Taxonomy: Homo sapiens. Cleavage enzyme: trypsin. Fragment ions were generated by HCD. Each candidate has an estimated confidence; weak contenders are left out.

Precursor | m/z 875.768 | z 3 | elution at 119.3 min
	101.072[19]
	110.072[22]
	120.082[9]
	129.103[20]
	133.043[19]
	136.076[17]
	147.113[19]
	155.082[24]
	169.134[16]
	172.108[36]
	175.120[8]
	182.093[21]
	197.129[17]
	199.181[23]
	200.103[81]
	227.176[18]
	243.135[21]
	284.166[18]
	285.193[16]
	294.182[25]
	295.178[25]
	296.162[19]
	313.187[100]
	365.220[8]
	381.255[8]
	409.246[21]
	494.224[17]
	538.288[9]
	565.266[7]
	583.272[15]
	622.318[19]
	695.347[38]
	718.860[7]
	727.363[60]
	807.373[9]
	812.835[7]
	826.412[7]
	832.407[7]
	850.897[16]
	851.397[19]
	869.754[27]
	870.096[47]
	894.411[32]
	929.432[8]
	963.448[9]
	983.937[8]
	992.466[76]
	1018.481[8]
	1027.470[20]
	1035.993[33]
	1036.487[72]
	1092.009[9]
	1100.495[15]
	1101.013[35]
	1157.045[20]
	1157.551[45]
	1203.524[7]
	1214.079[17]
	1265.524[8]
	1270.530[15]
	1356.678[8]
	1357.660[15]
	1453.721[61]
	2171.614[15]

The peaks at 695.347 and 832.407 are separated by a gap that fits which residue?
Gap: 137.060 | Match: histidine (H) | Residue mass: 137.059

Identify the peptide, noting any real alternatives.
QAILESPVSSC(+57.02)PPELANHPDAQHK
Certainty: secure
Alternatives: none

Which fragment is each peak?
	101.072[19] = a1
	110.072[22] = imm H
	120.082[9] = unknown
	129.103[20] = y1-H2O
	133.043[19] = imm C(cam)
	136.076[17] = unknown
	147.113[19] = y1
	155.082[24] = unknown
	169.134[16] = PV-CO internal
	172.108[36] = a2
	175.120[8] = unknown
	182.093[21] = b2-H2O
	197.129[17] = PV internal
	199.181[23] = IL-CO internal
	200.103[81] = b2
	227.176[18] = IL internal
	243.135[21] = LE internal
	284.166[18] = unknown
	285.193[16] = a3
	294.182[25] = unknown
	295.178[25] = b3-H2O
	296.162[19] = b3-NH3
	313.187[100] = b3
	365.220[8] = unknown
	381.255[8] = unknown
	409.246[21] = b4-NH3
	494.224[17] = unknown
	538.288[9] = b5-NH3
	565.266[7] = unknown
	583.272[15] = unknown
	622.318[19] = PPELAN internal
	695.347[38] = y6
	718.860[7] = unknown
	727.363[60] = y13²⁺
	807.373[9] = y14²⁺
	812.835[7] = unknown
	826.412[7] = unknown
	832.407[7] = y7
	850.897[16] = y15²⁺
	851.397[19] = y15²⁺ iso1
	869.754[27] = precursor-H2O³⁺
	870.096[47] = precursor-NH3³⁺
	894.411[32] = y16²⁺
	929.432[8] = y8-NH3
	963.448[9] = unknown
	983.937[8] = unknown
	992.466[76] = y18²⁺
	1018.481[8] = unknown
	1027.470[20] = y19-NH3²⁺
	1035.993[33] = y19²⁺
	1036.487[72] = y19²⁺ iso1
	1092.009[9] = y20-NH3²⁺
	1100.495[15] = unknown
	1101.013[35] = unknown
	1157.045[20] = y21²⁺
	1157.551[45] = y21²⁺ iso1
	1203.524[7] = unknown
	1214.079[17] = unknown
	1265.524[8] = unknown
	1270.530[15] = unknown
	1356.678[8] = y12
	1357.660[15] = unknown
	1453.721[61] = y13
	2171.614[15] = unknown

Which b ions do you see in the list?
b2 and b3.

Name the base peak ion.
The signal at m/z 313.187 is annotated b3: the first 3 residues (QAI), charge 1+.

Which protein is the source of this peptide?
Probable ATP-dependent RNA helicase DDX23 (DDX23, Q9BUQ8), residues 781 to 804.